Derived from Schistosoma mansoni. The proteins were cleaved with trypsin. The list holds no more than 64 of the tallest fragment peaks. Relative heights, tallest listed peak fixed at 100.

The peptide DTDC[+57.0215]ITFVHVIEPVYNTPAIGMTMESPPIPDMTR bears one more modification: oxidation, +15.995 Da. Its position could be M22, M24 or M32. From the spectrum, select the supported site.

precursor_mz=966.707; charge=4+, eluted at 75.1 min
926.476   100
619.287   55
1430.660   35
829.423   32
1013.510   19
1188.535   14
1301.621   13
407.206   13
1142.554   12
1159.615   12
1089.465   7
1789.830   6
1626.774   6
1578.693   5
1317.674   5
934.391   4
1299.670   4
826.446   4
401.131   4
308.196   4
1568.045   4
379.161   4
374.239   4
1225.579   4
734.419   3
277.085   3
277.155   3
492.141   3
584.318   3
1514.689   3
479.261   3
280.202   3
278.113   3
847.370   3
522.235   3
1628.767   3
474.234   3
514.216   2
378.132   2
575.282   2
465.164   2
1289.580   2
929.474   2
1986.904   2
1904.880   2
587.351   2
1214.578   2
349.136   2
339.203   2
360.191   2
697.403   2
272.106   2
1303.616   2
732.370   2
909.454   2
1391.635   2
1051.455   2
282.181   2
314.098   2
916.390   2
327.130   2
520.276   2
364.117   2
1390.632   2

The modification sits at M24, so the peptide is DTDC[+57.0215]ITFVHVIEPVYNTPAIGMTM[+15.9949]ESPPIPDMTR. The evidence from y11 at 1289.580 and y12 at 1390.632 fits M24 and not M22. Take y5 at 619.287, y7 at 829.423 and y8 at 926.476: this evidence fits M24 and not M32.

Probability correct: 0.98
Explained peaks: 277.085 -> int(M[+15.9949]E); 278.113 -> int(YN); 282.181 -> int(PAI); 308.196 -> int(PPI); 314.098 -> b3-H2O; 339.203 -> int(PAIG); 360.191 -> int(PVY); 364.117 -> int(M[+15.9949]ES); 378.132 -> int(TM[+15.9949]E); 379.161 -> int(YNT); 407.206 -> y3; 465.164 -> int(TM[+15.9949]ES); 474.234 -> int(PVYN); 479.261 -> int(HVIE); 492.141 -> b4; 520.276 -> int(PPIPD); 522.235 -> y4; 575.282 -> int(PVYNT); 619.287 -> y5; 732.370 -> y6; 829.423 -> y7; 909.454 -> y8-NH3; 926.476 -> y8; 934.391 -> b8-H2O; 1013.510 -> y9; 1089.465 -> b9; 1142.554 -> y10; 1188.535 -> b10; 1225.579 -> y11-CH4SO; 1289.580 -> y11; 1301.621 -> b11; 1390.632 -> y12; 1391.635 -> y12 isotope; 1430.660 -> b12; 1514.689 -> y14-CH4SO; 1578.693 -> y14; 1626.774 -> b14; 1789.830 -> b15
Likely co-fragmented peptide: YLESSNVEELSSELGTPNDVFNVINK/3 at m/z 966.47, with 277.155 -> b2; 374.239 -> y3; 587.351 -> y5; 734.419 -> y6; 1051.455 -> b9; 1159.615 -> y10; 1317.674 -> y12